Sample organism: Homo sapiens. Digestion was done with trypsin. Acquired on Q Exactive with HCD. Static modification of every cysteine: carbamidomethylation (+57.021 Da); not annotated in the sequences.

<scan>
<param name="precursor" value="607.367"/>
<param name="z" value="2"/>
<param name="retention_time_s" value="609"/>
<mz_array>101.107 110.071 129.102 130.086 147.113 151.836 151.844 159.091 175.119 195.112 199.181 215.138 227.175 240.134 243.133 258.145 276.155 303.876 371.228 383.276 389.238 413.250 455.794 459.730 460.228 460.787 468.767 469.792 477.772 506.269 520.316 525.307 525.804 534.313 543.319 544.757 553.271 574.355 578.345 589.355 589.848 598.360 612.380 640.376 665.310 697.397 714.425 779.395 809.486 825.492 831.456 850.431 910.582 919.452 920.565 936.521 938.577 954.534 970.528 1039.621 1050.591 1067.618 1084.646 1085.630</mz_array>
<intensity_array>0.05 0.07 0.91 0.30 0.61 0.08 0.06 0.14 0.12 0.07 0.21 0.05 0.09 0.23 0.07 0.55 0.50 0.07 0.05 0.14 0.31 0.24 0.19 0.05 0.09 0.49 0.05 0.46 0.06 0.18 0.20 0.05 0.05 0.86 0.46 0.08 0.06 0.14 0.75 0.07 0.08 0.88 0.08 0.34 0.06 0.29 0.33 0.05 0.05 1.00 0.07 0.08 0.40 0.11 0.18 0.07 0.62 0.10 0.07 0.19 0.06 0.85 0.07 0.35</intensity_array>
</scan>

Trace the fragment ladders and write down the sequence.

The precursor's neutral mass is 1212.719 Da, given m/z 607.367 and charge 2+.

y ions, from the C-terminus, starting at water plus a proton (19.018):
y1 147.113: +128.095 = K
y2 276.155: +129.042 = E
y3 389.238: +113.083 = L/I
y5 574.355: +185.117 = a gap that may be G + K (this step gives no order)
y7 831.456: +257.101 = a gap that may be A + W, or C(+57.02) + P, or E + Q (this step gives no order)
From the last y ion to the whole peptide (MH+): 382.27 = a gap, left open

b series read N-terminus first; origin at a proton (1.007):
b2 227.175: +226.168 = tentatively L/I + L/I
b3 383.276: +156.101 = R
b5 640.376: +257.100 = a gap that may be A + W, or C(+57.02) + P, or E + Q (this step gives no order)
b6 697.397: +57.021 = G
b7 825.492: +128.095 = K
b8 938.577: +113.085 = L/I
b9 1067.618: +129.041 = E
Delta mass, final b ion to full peptide (MH+ minus water): 128.10 = K

So far the sequence reads {226.168}R{257.100}GKLEK, with masses in place of the unread parts. I and L are not distinguished.

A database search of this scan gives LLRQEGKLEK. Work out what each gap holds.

226.168 = LL (calculated 226.168)
257.100 = QE (calculated 257.101)
The peptide's calculated mass is 1212.719 Da.

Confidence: 99%
Assigned peaks: 101.107 Imm-K | 129.102 y(1)-H2O | 130.086 y(1)-NH3 | 147.113 y(1) | 199.181 a(2) | 215.138 int(LE-CO) | 227.175 b(2) | 243.133 int(LE) | 258.145 y(2)-H2O | 276.155 y(2) | 371.228 y(3)-H2O | 383.276 b(3) | 389.238 y(3) | 413.250 b(7)++ | 460.787 b(8)-H2O++ | 469.792 b(8)++ | 525.307 b(9)-H2O++ | 525.804 b(9)-NH3++ | 534.313 b(9)++ | 574.355 y(5) | 598.360 p-H2O++ | 612.380 a(5) | 640.376 b(5) | 697.397 b(6) | 825.492 b(7) | 831.456 y(7) | 910.582 a(8) | 920.565 b(8)-H2O | 938.577 b(8) | 970.528 y(8)-NH3 | 1039.621 a(9) | 1050.591 b(9)-NH3 | 1067.618 b(9)